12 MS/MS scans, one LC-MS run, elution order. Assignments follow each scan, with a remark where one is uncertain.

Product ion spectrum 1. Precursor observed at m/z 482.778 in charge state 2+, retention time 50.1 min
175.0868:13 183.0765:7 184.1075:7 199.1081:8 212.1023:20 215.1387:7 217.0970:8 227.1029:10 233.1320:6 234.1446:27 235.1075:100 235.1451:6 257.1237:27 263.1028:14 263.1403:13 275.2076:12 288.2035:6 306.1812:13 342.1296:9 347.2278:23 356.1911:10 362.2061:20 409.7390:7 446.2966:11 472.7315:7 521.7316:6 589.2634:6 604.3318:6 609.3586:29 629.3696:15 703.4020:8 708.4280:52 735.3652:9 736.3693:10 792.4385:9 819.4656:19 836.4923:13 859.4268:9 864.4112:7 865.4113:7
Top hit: (+57.02)-AQVYVLSK
Est. probability: 0.90
Formula: C44H73N11O13
Intensity explained: 41%
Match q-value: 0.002
Protein: Elongation factor Tu (tufA, O66429)
Protein positions: 317-324
Observed mass: 963.541 Da
Fragment annotation:
234.1446	y2
347.2278	y3
446.2966	y4
609.3586	y5
708.4280	y6
836.4923	y7
257.1237	b2
356.1911	b3
215.1387	y4-NH3²⁺
819.4656	y7-NH3
409.7390	y7-H2O²⁺
362.2061	internal VYV

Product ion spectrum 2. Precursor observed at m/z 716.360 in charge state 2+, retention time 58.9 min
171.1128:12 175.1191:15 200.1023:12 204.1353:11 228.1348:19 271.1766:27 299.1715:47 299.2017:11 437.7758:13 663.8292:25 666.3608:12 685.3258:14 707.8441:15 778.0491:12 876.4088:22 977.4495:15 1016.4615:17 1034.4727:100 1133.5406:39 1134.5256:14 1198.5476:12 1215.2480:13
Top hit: VGAAVGTGEETLD(+57.02)R
Est. probability: 0.15
Other contenders: VGAAVGTGEE(+57.02)TLDR (confidence 0.10); VGAAVGTGE(+57.02)ETLDR (confidence 0.10)
The peaks do not settle the modification site.
Observed mass: 1430.705 Da
Fragment annotation (best match):
175.1191	y1
876.4088	y7
977.4495	y8
1034.4727	y9
1133.5406	y10
228.1348	b3
299.1715	b4
1016.4615	y9-H2O
271.1766	a4
707.8441	prec-NH3²⁺
171.1128	internal AV
200.1023	internal GAA

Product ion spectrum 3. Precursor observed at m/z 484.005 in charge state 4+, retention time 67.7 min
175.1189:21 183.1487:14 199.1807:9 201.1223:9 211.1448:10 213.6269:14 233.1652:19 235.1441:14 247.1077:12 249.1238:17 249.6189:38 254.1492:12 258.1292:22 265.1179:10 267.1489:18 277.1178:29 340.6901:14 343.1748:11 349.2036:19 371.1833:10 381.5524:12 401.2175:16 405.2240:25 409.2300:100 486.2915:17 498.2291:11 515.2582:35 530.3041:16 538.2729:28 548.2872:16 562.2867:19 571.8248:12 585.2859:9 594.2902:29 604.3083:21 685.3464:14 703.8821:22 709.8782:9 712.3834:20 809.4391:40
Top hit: KDRDPLFGGHPPEPIEK picked at isotope +1
Est. probability: 0.85
Formula: C87H134N24O26
Intensity explained: 37%
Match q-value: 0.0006
Protein: Phosphoglucomutase/phosphomannomutase (pmu, O66791)
Protein positions: 242-258
Observed mass: 1931.991 Da (M+1 peak)
Fragment annotation:
486.2915	y4
712.3834	y6
809.4391	y7
405.2240	y7²⁺
604.3083	y11²⁺
515.2582	b4
258.1292	b4²⁺
562.2867	b10²⁺
498.2291	b4-NH3
249.1238	b4-H2O²⁺
249.6189	b4-NH3²⁺
594.2902	b5-H2O

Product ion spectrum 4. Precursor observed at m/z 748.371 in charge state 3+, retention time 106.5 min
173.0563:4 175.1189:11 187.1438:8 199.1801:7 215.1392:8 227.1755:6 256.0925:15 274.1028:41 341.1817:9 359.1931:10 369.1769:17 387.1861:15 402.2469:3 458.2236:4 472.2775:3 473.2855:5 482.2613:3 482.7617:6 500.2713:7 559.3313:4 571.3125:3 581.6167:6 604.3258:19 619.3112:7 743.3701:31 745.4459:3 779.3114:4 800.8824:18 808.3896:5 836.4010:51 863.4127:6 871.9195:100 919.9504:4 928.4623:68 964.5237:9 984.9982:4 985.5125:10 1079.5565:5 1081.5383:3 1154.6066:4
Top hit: GDTLLAADYDKDYIEEVRR picked at isotope +1
Est. probability: 0.99
Formula: C97H152N26O35
Intensity explained: 89%
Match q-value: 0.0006
Protein: CN hydrolase domain-containing protein (aq_103, O66508)
Protein positions: 220-238
Observed mass: 2242.091 Da (M+1 peak)
Fragment annotation:
175.1189	y1
559.3313	y4
964.5237	y7
482.7617	y7²⁺
1079.5565	y8
604.3258	y9²⁺
743.3701	y11²⁺
800.8824	y12²⁺
836.4010	y13²⁺
871.9195	y14²⁺
928.4623	y15²⁺
984.9982	y16²⁺
173.0563	b2
274.1028	b3
387.1861	b4
500.2713	b5
571.3125	b6
863.4127	y14-NH3²⁺
919.9504	y15-NH3²⁺
256.0925	b3-H2O
369.1769	b4-H2O
482.2613	b5-H2O
359.1931	a4
472.2775	a5
187.1438	internal TL-CO
199.1801	internal LL-CO
215.1392	internal TL
227.1755	internal LL

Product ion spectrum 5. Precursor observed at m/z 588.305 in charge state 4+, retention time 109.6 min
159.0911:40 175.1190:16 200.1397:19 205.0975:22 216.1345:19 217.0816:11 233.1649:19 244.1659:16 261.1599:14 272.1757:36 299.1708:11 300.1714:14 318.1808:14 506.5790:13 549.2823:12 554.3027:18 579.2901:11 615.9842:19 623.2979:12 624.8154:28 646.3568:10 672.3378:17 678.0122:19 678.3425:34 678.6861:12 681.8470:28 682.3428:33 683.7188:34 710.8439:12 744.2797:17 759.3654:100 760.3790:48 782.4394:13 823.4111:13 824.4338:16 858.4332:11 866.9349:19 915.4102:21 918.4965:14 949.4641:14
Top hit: FGIWLSKPGN(+0.98)GIC(+57.02)HQVHLER picked at isotope +1
Est. probability: 0.85
Formula: C106H161N31O28S
Intensity explained: 55%
Protein: Aconitate hydratase A (aco, O67656)
Protein positions: 89-108
Observed mass: 2349.191 Da (M+1 peak)
Fragment annotation:
175.1190	y1
554.3027	y4
918.4965	y7
624.8154	y10²⁺
682.3428	y11²⁺
710.8439	y12²⁺
759.3654	y13²⁺
506.5790	y13³⁺
823.4111	y14²⁺
549.2823	y14³⁺
866.9349	y15²⁺
615.9842	y16³⁺
678.0122	y17³⁺
205.0975	b2
318.1808	b3
858.4332	y15-NH3²⁺
300.1714	b3-H2O
216.1345	internal SK
159.0911	immonium W
678.3425	y17³⁺ 13C

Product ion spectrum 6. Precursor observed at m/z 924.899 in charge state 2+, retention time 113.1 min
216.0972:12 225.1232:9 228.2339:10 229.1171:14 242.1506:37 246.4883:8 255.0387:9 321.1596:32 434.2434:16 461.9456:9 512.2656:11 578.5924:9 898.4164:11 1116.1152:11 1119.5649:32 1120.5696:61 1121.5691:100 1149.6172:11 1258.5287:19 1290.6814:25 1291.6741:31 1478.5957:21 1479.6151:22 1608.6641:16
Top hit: LQEGYEC(+57.02)ADWYIC(+71.04)K
Est. probability: 0.40
Observed mass: 1847.783 Da
Fragment annotation:
321.1596	y2
434.2434	y3
898.4164	y6
1258.5287	y9
1478.5957	y11
242.1506	b2
225.1232	b2-NH3

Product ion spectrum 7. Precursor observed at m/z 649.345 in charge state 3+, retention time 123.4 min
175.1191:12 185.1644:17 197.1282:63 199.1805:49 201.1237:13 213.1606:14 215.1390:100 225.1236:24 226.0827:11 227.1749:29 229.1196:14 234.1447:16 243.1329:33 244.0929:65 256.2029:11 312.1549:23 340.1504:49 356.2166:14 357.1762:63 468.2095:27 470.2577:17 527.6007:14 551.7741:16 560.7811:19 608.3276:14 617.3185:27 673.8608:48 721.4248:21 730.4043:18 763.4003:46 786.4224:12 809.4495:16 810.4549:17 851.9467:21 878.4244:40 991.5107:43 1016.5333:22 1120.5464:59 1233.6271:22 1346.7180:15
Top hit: EIDQILIELDGTENKSK picked at isotope +1
Est. probability: 0.90
Other contenders: ELDQILIELDGTENKSK picked at isotope +1 (confidence 0.10)
I/L variants: identical fragment masses.
Formula: C83H141N21O32
Intensity explained: 77%
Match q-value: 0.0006
Protein: Enolase (eno, O66778)
Protein positions: 89-105
Observed mass: 1945.013 Da (M+1 peak)
Fragment annotation (best match):
234.1447	y2
763.4003	y7
878.4244	y8
991.5107	y9
1120.5464	y10
560.7811	y10²⁺
1233.6271	y11
617.3185	y11²⁺
1346.7180	y12
673.8608	y12²⁺
730.4043	y13²⁺
851.9467	y15²⁺
243.1329	b2
551.7741	y10-H2O²⁺
225.1236	b2-H2O
340.1504	b3-H2O
468.2095	b4-H2O
215.1390	a2
199.1805	internal IL-CO
201.1237	internal ID-CO
227.1749	internal IL
229.1196	internal ID
244.0929	internal DQ
356.2166	internal LIE
357.1762	internal IDQ
470.2577	internal IDQI

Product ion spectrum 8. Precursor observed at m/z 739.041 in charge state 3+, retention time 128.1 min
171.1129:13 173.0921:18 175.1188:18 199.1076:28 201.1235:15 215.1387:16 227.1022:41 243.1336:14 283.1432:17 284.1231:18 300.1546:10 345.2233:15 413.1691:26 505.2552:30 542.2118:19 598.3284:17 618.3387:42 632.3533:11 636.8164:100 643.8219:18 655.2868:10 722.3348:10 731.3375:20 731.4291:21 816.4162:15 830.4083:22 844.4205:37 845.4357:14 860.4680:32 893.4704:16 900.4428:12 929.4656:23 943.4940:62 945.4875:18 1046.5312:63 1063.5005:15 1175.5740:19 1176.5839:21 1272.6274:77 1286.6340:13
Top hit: LKDC(+57.02)AE(+14.02)LVPEGEEILC(+57.02)GIR
Est. probability: 0.40
Other contenders: LKD(+14.02)C(+57.02)AELVPEGEEILC(+57.02)GIR (confidence 0.35); LK(+14.02)DC(+57.02)AELVPEGEEILC(+57.02)GIR (confidence 0.10)
The peaks do not settle the modification site.
Protein: Uncharacterized protein (aq_374, O66697)
Protein positions: 300-318
Observed mass: 2214.101 Da
Fragment annotation (best match):
175.1188	y1
345.2233	y3
505.2552	y4
618.3387	y5
731.4291	y6
860.4680	y7
1046.5312	y9
1175.5740	y10
1272.6274	y11
636.8164	y11²⁺
731.3375	b6
844.4205	b7
943.4940	b8
171.1129	internal GI
199.1076	internal PE-CO
215.1387	internal EI-CO
227.1022	internal PE
243.1336	internal EI
284.1231	internal PEG
413.1691	internal PEGE
542.2118	internal PEGEE
1176.5839	y10 13C

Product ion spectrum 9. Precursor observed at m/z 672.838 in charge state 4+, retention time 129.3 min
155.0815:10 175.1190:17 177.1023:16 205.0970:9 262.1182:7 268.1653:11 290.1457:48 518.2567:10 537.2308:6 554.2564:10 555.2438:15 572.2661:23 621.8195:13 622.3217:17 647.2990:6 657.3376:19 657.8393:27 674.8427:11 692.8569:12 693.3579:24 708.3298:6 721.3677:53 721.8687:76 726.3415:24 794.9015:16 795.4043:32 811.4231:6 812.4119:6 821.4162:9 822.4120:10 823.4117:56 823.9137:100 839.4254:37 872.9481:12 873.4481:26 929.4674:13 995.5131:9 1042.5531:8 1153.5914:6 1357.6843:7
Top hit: no reliable match
Observed mass: 2687.323 Da

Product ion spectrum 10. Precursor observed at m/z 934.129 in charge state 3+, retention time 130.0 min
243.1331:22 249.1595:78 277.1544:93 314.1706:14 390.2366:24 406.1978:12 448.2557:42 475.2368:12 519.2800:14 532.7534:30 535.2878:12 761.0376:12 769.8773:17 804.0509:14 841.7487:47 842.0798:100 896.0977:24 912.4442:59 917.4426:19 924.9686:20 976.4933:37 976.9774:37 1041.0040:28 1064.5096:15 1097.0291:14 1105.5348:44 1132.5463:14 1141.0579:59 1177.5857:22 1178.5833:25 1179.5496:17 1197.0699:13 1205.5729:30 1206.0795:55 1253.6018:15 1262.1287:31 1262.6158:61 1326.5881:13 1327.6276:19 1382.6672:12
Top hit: LYLEAEEKGIDVIFDDREESPGFK picked at isotope +1
Est. probability: 0.99
Formula: C126H191N29O43
Intensity explained: 82%
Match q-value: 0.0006
Protein: Proline--tRNA ligase (proS, O66690)
Protein positions: 492-515
Observed mass: 2799.365 Da (M+1 peak)
Fragment annotation:
448.2557	y4
535.2878	y5
475.2368	y8²⁺
1064.5096	y9
532.7534	y9²⁺
1326.5881	y11
769.8773	y13²⁺
912.4442	y16²⁺
1041.0040	y18²⁺
1105.5348	y19²⁺
1141.0579	y20²⁺
1205.5729	y21²⁺
804.0509	y21³⁺
1262.1287	y22²⁺
841.7487	y22³⁺
896.0977	y23³⁺
277.1544	b2
390.2366	b3
519.2800	b4
976.4933	b8
1253.6018	b22²⁺
1097.0291	y19-NH3²⁺
1132.5463	y20-NH3²⁺
1197.0699	y21-NH3²⁺
917.4426	b16-NH3²⁺
249.1595	a2
243.1331	internal LE
314.1706	internal LEA
406.1978	internal YLE
842.0798	y22³⁺ 13C
1206.0795	y21²⁺ 13C

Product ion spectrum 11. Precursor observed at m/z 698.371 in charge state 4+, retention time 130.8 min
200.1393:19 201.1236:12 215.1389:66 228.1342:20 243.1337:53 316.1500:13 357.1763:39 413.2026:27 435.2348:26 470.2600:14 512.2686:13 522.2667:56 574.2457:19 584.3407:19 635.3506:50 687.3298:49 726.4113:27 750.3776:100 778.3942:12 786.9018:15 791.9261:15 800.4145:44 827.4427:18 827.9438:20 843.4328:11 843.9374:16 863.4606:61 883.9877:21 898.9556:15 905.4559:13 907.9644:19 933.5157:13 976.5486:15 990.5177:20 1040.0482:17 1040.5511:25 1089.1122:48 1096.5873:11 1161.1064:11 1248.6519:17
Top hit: LENLEIVGIHC(+71.04)HIGSQILDISPYR
Est. probability: 0.70
Observed mass: 2789.455 Da
Fragment annotation:
435.2348	y3
522.2667	y4
635.3506	y5
750.3776	y6
863.4606	y7
976.5486	y8
1248.6519	y11
905.4559	y15²⁺
990.5177	y17²⁺
1040.0482	y18²⁺
1096.5873	y19²⁺
1161.1064	y20²⁺
243.1337	b2
357.1763	b3
470.2600	b4
800.4145	b14²⁺
843.9374	b15²⁺
907.9644	b16²⁺
898.9556	b16-H2O²⁺
215.1389	a2
200.1393	internal NL-CO
201.1236	internal IS
228.1342	internal NL
316.1500	internal DIS
413.2026	internal DISP
1040.5511	y18²⁺ 13C

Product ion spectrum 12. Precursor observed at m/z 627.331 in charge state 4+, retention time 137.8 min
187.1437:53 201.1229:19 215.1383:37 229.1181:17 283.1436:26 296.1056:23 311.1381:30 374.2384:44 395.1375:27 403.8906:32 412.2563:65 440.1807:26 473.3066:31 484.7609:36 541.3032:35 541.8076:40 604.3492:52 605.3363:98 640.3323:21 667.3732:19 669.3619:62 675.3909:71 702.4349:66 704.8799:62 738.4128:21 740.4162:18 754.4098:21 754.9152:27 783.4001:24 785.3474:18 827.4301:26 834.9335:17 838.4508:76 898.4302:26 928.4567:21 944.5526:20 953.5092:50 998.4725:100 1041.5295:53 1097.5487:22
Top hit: KKPWEGELIQQAVC(+57.02)YAMVNLK picked at isotope +1
Est. probability: 0.99
Formula: C113H181N29O31S2
Intensity explained: 55%
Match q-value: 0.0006
Protein: Sulfide dehydrogenase, flavoprotein subunit (fccB', O66600)
Protein positions: 348-368
Observed mass: 2505.295 Da (M+1 peak)
Fragment annotation:
374.2384	y3
473.3066	y4
604.3492	y5
675.3909	y6
838.4508	y7
998.4725	y8
1097.5487	y9
669.3619	b5
484.7609	b8²⁺
541.3032	b9²⁺
605.3363	b10²⁺
403.8906	b10³⁺
704.8799	b12²⁺
754.4098	b13²⁺
395.1375	internal C(+57.02)YA
541.8076	b9²⁺ 13C
754.9152	b13²⁺ 13C

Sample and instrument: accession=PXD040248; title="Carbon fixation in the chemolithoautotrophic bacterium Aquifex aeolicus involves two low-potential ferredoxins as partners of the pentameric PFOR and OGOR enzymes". Source organism: Aquifex aeolicus. Experimental condition: strain: VF5; material: cells; medium: SME mineral medium with H2/CO2 and thiosulfate; time: late exponential phase; extract: soluble fraction. Digestion protease: trypsin. Acquisition: HCD on Q Exactive.